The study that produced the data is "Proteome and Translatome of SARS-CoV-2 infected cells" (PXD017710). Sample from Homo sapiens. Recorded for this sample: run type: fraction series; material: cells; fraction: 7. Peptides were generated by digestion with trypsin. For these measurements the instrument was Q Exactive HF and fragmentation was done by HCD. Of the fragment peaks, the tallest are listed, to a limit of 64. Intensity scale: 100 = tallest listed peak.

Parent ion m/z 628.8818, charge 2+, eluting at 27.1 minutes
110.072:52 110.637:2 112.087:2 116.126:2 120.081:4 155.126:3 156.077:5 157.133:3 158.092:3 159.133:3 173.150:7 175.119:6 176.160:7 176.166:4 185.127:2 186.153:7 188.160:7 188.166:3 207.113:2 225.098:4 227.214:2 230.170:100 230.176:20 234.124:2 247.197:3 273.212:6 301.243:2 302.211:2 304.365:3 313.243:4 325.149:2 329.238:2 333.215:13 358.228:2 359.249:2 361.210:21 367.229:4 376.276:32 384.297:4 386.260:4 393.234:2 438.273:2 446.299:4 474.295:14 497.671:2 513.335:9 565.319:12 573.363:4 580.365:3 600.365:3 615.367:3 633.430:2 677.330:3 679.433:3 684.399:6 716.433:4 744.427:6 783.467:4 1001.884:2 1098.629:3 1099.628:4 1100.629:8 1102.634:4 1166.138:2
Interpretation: [TMT6plex]-MIVGNHK[TMT6plex] [95%]
Theoretical neutral mass: 1255.7477 Da | Intensity explained: 58% | Bond coverage: 5 of 6 | Protein's organism: Homo sapiens | Neutral mass: 1255.749 Da
Peak identities:
376.28: y1
513.34: y2
684.40: y4
783.47: y5
361.21: b1
474.30: b2
573.36: b3
744.43: b5
359.25: y1-NH3
333.22: a1
446.30: a2
716.43: a5
110.07: imm H
230.17: intact tag